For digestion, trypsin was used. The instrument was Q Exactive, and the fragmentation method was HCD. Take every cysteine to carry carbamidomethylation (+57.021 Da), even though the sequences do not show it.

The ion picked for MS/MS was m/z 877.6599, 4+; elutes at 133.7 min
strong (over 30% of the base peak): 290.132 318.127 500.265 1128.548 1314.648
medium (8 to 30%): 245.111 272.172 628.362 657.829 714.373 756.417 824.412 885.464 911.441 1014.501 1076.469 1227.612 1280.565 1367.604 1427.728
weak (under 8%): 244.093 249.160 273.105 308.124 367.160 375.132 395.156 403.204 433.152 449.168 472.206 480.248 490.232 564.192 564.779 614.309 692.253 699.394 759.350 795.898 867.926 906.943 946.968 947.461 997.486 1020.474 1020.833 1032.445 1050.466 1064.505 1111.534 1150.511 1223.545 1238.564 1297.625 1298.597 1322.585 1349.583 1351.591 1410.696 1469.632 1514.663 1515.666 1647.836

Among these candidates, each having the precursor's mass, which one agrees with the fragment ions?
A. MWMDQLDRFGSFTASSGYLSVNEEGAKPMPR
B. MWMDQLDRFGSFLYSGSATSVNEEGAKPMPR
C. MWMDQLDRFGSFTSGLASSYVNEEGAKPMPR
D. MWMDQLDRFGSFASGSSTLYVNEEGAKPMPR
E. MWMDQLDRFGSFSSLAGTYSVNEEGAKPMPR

Select A (MWMDQLDRFGSFTASSGYLSVNEEGAKPMPR).

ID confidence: 99%
Interpreted peaks: 244.09 int DQ, 272.17 y2, 290.13 a2, 308.12 int SGY, 318.13 b2, 375.13 int MDQ, 395.16 int SSGY, 433.15 int WMD, 449.17 b3, 472.21 int DQLD, 500.27 y4, 564.19 b4, 564.78 y10^2, 614.31 y11^2, 628.36 y5, 657.83 y12^2, 692.25 b5, 699.39 y6, 714.37 y13^2, 756.42 y7, 795.90 y14^2, 824.41 y15^2, 867.93 y16^2, 885.46 y8, 911.44 y17^2, 946.97 y18^2, 947.46 y18^2 isotope, 997.49 y19^2, 1014.50 y9, 1020.47 y28^3, 1032.45 b18-17^2, 1076.47 b8, 1111.53 y10-17, 1128.55 y10, 1223.55 b9, 1227.61 y11, 1238.56 b22-18^2, 1280.57 b10, 1297.63 y12-17, 1314.65 y12, 1349.58 b11-18, 1367.60 b11, 1410.70 y13-17, 1427.73 y13, 1514.66 b12, 1515.67 b12 isotope, 1647.84 y15